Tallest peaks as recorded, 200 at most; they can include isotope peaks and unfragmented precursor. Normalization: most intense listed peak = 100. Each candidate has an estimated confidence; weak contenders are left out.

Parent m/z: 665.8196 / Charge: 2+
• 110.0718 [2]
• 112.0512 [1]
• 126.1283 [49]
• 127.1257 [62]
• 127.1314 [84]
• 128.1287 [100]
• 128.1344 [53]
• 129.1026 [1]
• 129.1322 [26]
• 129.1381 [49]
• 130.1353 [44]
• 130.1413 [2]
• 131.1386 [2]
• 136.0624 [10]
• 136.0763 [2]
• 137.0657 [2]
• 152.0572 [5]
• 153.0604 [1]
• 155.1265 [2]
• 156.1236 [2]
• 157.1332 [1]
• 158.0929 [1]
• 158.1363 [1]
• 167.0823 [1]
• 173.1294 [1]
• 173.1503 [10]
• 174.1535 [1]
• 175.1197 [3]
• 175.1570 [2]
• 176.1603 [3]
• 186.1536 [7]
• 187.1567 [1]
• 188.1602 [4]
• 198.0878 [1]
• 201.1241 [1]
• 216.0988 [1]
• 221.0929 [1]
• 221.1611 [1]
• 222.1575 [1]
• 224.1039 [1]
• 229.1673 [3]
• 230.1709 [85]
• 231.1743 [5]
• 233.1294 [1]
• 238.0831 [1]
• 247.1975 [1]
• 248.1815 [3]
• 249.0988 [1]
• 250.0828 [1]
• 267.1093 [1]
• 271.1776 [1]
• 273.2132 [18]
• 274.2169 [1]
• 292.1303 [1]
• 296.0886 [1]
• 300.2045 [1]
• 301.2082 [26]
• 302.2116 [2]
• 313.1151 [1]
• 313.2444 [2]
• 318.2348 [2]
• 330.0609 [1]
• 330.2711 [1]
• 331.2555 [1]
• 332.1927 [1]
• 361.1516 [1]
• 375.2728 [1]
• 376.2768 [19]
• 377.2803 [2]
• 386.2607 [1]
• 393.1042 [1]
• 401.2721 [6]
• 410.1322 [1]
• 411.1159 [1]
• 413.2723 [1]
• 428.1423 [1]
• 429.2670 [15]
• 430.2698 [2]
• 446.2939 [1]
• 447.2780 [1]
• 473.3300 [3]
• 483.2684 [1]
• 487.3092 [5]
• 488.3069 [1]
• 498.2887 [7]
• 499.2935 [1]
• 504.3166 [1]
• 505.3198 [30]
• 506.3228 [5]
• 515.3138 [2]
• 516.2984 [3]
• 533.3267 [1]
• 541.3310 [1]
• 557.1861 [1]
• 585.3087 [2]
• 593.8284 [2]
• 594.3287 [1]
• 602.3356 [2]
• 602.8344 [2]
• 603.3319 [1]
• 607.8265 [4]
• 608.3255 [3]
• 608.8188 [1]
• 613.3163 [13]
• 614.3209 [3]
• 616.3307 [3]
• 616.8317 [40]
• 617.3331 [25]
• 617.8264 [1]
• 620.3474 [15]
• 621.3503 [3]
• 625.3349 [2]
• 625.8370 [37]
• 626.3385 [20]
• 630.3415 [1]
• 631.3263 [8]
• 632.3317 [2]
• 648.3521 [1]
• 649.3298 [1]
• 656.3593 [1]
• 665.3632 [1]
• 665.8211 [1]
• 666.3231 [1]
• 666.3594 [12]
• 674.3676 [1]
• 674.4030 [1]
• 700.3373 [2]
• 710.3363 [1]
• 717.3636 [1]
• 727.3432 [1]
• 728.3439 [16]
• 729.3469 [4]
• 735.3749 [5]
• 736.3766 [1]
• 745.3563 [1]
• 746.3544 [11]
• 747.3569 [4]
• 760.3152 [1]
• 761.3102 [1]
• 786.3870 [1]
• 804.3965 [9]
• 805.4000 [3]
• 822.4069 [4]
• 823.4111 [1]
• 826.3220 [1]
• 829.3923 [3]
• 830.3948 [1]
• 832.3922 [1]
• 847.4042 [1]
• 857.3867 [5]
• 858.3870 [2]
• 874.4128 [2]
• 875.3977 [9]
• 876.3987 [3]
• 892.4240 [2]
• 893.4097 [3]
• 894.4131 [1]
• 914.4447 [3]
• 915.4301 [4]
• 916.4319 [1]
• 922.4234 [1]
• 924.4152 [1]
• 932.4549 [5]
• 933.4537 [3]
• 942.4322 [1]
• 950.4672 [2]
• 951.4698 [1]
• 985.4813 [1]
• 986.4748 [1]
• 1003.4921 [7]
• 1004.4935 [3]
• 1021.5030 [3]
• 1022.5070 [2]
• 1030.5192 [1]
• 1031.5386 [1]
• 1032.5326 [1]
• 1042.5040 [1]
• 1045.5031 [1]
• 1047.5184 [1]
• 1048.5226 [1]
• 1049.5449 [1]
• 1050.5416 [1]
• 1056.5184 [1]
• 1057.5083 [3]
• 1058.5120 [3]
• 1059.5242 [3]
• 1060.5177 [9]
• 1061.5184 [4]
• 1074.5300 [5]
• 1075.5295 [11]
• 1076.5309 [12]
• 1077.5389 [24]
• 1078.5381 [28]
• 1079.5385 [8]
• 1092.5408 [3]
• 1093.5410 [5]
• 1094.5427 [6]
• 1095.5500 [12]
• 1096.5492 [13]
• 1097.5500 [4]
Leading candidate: [TMT6plex]-AQS[Phospho]DDEK[TMT6plex] (99%)
Modified residues: a TMT 6/10/11-plex tag on the N-terminus, phosphorylation on S3 and a TMT 6/10/11-plex tag on K7; Theoretical neutral mass: 1329.6219 Da; Mass error: +2.0 ppm; Explained intensity: 65%; Bonds covered: 6 of 6; Taxon: Mus musculus; Precursor neutral mass: 1329.625 Da; Residues whose order the peaks leave open: none
Annotation: 126.13 reporter ion, 127.13 reporter ion, 127.13 reporter ion, 128.13 reporter ion, 128.13 reporter ion, 129.13 reporter ion, 129.14 reporter ion, 130.14 reporter ion, 130.14 reporter ion, 131.14 reporter ion, 230.17 intact tag, 231.17 intact tag isotope, 273.21 a1, 274.22 a1 isotope, 301.21 b1, 302.21 b1 isotope, 376.28 y1, 377.28 y1 isotope, 401.27 a2, 429.27 b2, 430.27 b2 isotope, 487.31 y2-H2O, 488.31 y2-H2O isotope, 498.29 b3-H3PO4, 499.29 b3-H3PO4 isotope, 505.32 y2, 506.32 y2 isotope, 602.34 y3-H2O, 603.33 y3-H2O isotope, 613.32 b4-H3PO4, 614.32 b4-H3PO4 isotope, 616.83 precursor-H3PO4 2+, 617.33 precursor-H3PO4 2+ isotope, 617.83 precursor-H3PO4 2+ 2nd isotope, 620.35 y3, 621.35 y3 isotope, 665.82 precursor 2+, 666.32 precursor 2+ isotope, 717.36 y4-H2O, 728.34 b5-H3PO4, 729.35 b5-H3PO4 isotope, 735.37 y4, 736.38 y4 isotope, 804.40 y5-H3PO4, 805.40 y5-H3PO4 isotope, 826.32 b5, 857.39 b6-H3PO4, 858.39 b6-H3PO4 isotope, 932.45 y6-H3PO4, 933.45 y6-H3PO4 isotope

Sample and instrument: Source species: Mus musculus. The sample: strain: C57BL/6J; material: pancreatic islets.